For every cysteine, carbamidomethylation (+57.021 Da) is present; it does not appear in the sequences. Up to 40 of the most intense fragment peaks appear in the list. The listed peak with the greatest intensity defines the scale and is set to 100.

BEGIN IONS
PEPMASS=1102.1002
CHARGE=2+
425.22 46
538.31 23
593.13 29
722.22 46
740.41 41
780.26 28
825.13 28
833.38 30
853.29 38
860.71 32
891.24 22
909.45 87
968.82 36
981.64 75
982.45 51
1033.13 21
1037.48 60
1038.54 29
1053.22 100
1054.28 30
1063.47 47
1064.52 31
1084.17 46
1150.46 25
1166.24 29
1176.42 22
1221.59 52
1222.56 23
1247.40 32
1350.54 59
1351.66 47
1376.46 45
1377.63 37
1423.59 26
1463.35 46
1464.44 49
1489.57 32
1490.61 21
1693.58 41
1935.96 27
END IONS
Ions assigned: y3 +FMK 425.22, y4 +L 538.31, y6 +EL 780.26, y7 +E 909.45, y8 +K 1037.48, y9 +L 1150.46, y10 +A 1221.59, y11 +E 1350.54, y14 +TEI 1693.58, y16 +LE 1935.96, y16^2 968.82, b6 740.41, b7 +I 853.29, b9 +EA 1053.22, b12 +LKE 1423.59, b14^2 +EL 833.38, y7-H2O 891.24, b5-H2O 593.13, b6-H2O 722.22, y8 iso1 1038.54, b9 iso1 1054.28, y10 iso1 1222.56, y11 iso1 1351.66
Match: [+26.0157]-LQLETEIEALKEELLFMK [good, 85%]; or another sequence or form [speculative, 15%]
PTMs: an acetaldehyde adduct on the N-terminus | Theoretical neutral mass: 2202.1858 Da | Matched intensity: 59% | Backbone bonds with an ion: 11 of 17 | Protein's organism: Homo sapiens | Residues the ladder does not order: L1-Q2, L3-E4, T5-E6, E13-L14, F16-K18

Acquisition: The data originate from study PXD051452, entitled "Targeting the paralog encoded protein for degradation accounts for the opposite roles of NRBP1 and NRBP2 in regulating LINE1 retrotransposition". The sample derives from Homo sapiens. Sample details: strain: MCF-7; material: cells; extract: immunoprecipitate, in-gel trypsin digest. Digested with trypsin. The fragment scans are low resolution (about ±0.5 m/z).